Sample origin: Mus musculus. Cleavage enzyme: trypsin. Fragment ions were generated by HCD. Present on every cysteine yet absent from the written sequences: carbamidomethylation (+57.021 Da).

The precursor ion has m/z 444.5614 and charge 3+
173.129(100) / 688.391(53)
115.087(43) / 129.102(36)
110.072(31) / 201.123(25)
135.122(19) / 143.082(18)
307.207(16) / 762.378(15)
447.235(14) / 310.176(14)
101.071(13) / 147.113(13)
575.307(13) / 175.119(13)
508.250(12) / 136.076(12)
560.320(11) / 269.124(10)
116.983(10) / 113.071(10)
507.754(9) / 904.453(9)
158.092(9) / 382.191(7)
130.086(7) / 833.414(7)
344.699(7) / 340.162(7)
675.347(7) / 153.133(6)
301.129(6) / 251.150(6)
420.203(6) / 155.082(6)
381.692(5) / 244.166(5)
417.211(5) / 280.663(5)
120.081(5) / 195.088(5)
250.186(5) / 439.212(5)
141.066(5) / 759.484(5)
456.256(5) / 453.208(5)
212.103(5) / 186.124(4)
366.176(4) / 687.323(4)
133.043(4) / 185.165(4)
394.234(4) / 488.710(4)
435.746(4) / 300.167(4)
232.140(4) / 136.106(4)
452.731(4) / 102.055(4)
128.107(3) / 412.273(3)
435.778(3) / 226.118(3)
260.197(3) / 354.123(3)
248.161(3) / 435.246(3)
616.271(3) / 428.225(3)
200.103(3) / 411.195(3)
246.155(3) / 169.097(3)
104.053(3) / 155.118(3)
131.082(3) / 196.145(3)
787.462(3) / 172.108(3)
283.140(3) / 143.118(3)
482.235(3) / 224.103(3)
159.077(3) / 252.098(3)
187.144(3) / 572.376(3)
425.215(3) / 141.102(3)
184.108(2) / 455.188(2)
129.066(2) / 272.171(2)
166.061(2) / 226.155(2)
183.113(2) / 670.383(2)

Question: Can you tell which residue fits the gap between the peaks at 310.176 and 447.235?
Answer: The observed gap, 137.059, agrees with the residue mass of histidine (H), 137.059.

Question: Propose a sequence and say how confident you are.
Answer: {"AAR(cit)QAASDIHYK": "very likely"}

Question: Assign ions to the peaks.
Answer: immonium Q at 101.071, immonium H at 110.072, a2 at 115.087, y1-H2O at 129.102, y1-NH3 at 130.086, immonium Y at 136.076, b2 at 143.082, y1 at 147.113, a3 at 272.171, y4++ at 280.663, b3-NH3 at 283.140, b3 at 300.167, y2 at 310.176, internal DIH at 366.176, y6++ at 381.692, b4-NH3 at 411.195, y7++ at 417.211, b4 at 428.225, y3 at 447.235, y8++ at 452.731, internal SDIH at 453.208, b5-NH3 at 482.235, y9-H2O++ at 507.754, y9-NH3++ at 508.250, y4 at 560.320, y5 at 675.347, y6 at 762.378, y7 at 833.414, y8 at 904.453

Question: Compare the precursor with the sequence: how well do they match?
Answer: The theoretical m/z is 444.5616, which gives an error of -0.4 ppm.